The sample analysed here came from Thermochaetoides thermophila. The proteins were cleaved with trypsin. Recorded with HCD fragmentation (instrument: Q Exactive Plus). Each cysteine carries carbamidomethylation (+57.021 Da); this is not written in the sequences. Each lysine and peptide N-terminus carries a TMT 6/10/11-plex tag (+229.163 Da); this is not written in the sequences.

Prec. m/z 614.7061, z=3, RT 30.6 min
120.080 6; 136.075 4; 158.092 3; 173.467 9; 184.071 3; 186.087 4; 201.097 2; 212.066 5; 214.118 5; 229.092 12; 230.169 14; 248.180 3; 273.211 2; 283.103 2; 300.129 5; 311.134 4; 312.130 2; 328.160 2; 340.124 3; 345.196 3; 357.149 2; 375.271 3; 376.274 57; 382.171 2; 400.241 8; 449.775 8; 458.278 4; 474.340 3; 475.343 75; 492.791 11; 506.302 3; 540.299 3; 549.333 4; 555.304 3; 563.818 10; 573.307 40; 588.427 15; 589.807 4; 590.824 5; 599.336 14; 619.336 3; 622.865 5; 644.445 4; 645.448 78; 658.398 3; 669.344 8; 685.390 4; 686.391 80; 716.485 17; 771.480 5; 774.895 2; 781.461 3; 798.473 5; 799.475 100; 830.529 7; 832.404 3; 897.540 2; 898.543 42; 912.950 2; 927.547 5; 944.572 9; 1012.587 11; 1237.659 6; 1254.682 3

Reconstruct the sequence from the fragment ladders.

The precursor at m/z 614.7061 with charge 3+ has a neutral mass of 1841.096 Da.

The y-ion series, read from the C-terminus, with a start of 19.018 (water plus a proton):
y1 376.274: +357.256 = K(+229.16)
y2 475.343: +99.069 = V
y3 588.427: +113.084 = L/I
y4 645.448: +57.021 = G
y5 716.485: +71.037 = A
y6 830.529: +114.044 = N
y7 944.572: +114.043 = N
Remaining mass between the last y ion and MH+: 897.53 = a gap (residues unknown)

b series, N-terminal residue first, counted from a proton (1.007):
b1 345.196: +344.189 = D with the terminal +229.16
b2 458.278: +113.082 = L/I
b3 573.307: +115.029 = D
b4 686.391: +113.084 = L/I
b5 799.475: +113.084 = L/I
b6 898.543: +99.068 = V
b7 1012.587: +114.044 = N
b(n) 1254.682: +242.095 = possibly N + Q (order not shown)
Delta (MH+ - H2O - last b): 569.41 = a gap (residues unknown)

It matches DIDILVNNAGLVK, which is 1841.103 Da by calculation. Telling L from I takes more than these masses.

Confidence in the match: confident
Fragment annotation:
ion	m/z
int NA-CO	158.092
int NA	186.087
int NN-CO	201.097
int VN	214.118
int NN	229.092
whole tag	230.169
int NNA	300.129
int VNN	328.160
b1+	345.196
int NNAG	357.149
y1+	376.274
b2+	458.278
y2+	475.343
b3+	573.307
y3+	588.427
y4+	645.448
a4+	658.398
b4+	686.391
y5+	716.485
a5+	771.480
b5-H2O+	781.461
b5+	799.475
y6+	830.529
b6+	898.543
y7-NH3+	927.547
y7+	944.572
b7+	1012.587
b10-NH3+	1237.659
b10+	1254.682